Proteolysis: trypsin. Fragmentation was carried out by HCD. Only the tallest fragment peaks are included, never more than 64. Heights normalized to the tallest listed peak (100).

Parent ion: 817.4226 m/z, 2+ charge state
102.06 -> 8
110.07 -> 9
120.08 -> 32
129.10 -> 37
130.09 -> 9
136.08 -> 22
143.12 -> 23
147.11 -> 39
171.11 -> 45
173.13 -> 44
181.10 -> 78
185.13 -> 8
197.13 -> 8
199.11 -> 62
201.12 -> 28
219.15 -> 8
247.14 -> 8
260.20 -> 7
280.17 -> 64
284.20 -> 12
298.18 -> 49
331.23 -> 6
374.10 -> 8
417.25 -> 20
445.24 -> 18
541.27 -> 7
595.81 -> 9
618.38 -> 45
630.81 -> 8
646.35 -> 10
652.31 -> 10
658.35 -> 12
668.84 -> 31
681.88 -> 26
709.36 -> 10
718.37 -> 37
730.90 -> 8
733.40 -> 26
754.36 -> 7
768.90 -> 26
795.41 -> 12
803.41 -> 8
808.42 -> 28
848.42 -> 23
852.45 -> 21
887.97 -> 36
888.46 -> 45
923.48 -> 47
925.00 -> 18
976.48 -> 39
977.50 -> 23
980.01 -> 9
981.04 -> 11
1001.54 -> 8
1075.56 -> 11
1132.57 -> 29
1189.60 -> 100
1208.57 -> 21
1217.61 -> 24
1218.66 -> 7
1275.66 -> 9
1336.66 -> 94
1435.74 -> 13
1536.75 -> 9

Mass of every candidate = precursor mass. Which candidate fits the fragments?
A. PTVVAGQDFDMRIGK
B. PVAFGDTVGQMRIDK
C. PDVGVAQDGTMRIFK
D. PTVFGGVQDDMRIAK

Result: D, PTVFGGVQDDMRIAK.

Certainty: confident, 99%
Annotation: 147.11 y1; 331.23 y3; 618.38 y5; 733.40 y6; 848.42 y7; 976.48 y8; 1075.56 y9; 1132.57 y10; 1189.60 y11; 1336.66 y12; 668.84 y12²⁺; 1435.74 y13; 718.37 y13²⁺; 768.90 y14²⁺; 199.11 b2; 298.18 b3; 445.24 b4; 658.35 b7; 652.31 b12²⁺; 129.10 y1-H2O; 130.09 y1-NH3; 201.12 y2-NH3; 709.36 y13-H2O²⁺; 181.10 b2-H2O; 280.17 b3-H2O; 541.27 b6-H2O; 171.11 a2; 417.25 a4; 808.42 precursor-H2O²⁺; 185.13 int. IA; 219.15 int. VF-CO; 247.14 int. VF; 120.08 imm. F